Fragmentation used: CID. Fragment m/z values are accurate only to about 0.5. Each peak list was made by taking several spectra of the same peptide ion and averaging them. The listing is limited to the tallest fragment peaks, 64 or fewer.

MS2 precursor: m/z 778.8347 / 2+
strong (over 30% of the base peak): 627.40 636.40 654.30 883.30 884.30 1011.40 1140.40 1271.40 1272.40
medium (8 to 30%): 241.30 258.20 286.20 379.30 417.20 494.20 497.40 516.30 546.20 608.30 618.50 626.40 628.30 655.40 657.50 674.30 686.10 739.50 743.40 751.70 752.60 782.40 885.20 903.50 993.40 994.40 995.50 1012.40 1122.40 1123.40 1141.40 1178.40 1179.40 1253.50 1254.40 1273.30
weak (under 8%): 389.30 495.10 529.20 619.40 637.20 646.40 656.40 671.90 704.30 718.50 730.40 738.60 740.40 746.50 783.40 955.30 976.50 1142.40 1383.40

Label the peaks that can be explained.
| m/z | ion |
|---|---|
| 379.30 | y3 +GFR |
| 494.20 | y4 +D |
| 654.30 | y5 +C(cam) |
| 782.40 | y6 +Q |
| 883.30 | y7 +T |
| 1011.40 | y8 +Q |
| 1140.40 | y9 +E |
| 1271.40 | y10 +M |
| 636.40 | y10^2 |
| 286.20 | b2 +WV |
| 417.20 | b3 +M |
| 546.20 | b4 +E |
| 674.30 | b5 +Q |
| 903.50 | b7 +TQ |
| 1178.40 | b9 +C(cam)D |
| 993.40 | y8-H2O |
| 994.40 | y8-NH3 |
| 1122.40 | y9-H2O |
| 1253.50 | y10-H2O |
| 1254.40 | y10-NH3 |
| 627.40 | y10-H2O^2 |
| 529.20 | b4-NH3 |
| 258.20 | a2 |
| 389.30 | a3 |
| 646.40 | a5 |
| 495.10 | y4 13C |
| 655.40 | y5 13C |
| 783.40 | y6 13C |
| 884.30 | y7 13C |
| 995.50 | y8-NH3 13C |
| 1012.40 | y8 13C |
| 1141.40 | y9 13C |
| 1179.40 | b9 13C |
| 1272.40 | y10 13C |

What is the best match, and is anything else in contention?
1. WVMEQTQC(cam)DGFR (confidence 0.99)

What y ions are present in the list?
y3, y4, y5, y6, y7, y8, y9 and y10.

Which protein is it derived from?
Cytoplasmic alpha-amylase (amyA, P26612), residues 222 to 233.

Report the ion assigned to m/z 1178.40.
The peak at m/z 1178.40 is b9: the first 9 residues (WVMEQTQCD), charge 1+.